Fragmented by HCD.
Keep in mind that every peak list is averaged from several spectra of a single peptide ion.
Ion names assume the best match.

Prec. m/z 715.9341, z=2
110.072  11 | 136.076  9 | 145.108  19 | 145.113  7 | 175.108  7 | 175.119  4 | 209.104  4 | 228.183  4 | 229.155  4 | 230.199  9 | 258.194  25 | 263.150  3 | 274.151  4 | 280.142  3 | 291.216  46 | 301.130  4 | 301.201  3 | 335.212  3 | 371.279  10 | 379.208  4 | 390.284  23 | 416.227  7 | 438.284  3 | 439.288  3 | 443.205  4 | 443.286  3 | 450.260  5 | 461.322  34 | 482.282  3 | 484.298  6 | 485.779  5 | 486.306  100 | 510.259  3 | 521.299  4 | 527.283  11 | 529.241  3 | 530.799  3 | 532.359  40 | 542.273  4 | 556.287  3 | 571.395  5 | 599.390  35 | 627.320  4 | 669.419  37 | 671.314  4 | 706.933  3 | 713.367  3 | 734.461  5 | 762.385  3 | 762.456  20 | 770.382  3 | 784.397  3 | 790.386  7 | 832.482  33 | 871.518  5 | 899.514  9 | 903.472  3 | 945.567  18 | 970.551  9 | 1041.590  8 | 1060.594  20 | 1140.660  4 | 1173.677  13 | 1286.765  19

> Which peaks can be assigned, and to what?
110.072	imm. H
136.076	imm. Y
145.108	tag ion
209.104	int(HA)
230.199	a1
258.194	b1
280.142	int(HAA)
291.216	y1
301.130	int(YH)
335.212	y5^2
371.279	b2
379.208	int(HAAV)
390.284	y2
443.205	int(YHAA)
450.260	b6^2
461.322	y3
485.779	b7^2
486.306	b3
521.299	b8^2
529.241	int(DIYH)
530.799	y8^2
532.359	y4
571.395	a4
599.390	b4
669.419	y5
706.933	prec-H2O^2
734.461	a5
762.456	b5
832.482	y6
871.518	a6
899.514	b6
945.567	y7
970.551	b7
1041.590	b8
1060.594	y8
1140.660	b9
1173.677	y9

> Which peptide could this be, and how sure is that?
(itraq4)-LIDIYHAAVK(itraq4) - near certain